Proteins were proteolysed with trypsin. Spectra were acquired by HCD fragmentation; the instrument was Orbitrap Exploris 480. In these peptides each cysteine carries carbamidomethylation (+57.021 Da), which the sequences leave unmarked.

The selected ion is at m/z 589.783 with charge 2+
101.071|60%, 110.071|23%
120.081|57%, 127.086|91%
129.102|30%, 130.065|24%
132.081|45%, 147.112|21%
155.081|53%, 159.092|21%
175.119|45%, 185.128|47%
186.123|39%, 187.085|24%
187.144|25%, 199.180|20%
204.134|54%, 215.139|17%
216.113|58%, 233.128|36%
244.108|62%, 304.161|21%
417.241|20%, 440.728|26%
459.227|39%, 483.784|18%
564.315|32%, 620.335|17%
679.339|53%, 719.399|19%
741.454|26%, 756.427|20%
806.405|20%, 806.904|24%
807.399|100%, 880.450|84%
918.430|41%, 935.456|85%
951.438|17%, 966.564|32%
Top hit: GWQQDFLER (prob. 99%)
Modifications: none
Molecular formula: C53H75N15O16
Monoisotopic mass: 1177.5516 Da
Matched intensity: 45%
Bond coverage: 7 of 8
Measured neutral mass: 1177.551 Da
Order not fixed by the main ion series: G1-W2
Labelled peaks: 101.07: imm Q, 120.08: imm F, 159.09: imm W, 175.12: y1, 216.11: a2, 244.11: b2, 304.16: y2, 417.24: y3, 459.23: y7-H2O²⁺, 564.32: y4, 679.34: y5, 807.40: y6, 918.43: y7-NH3, 935.46: y7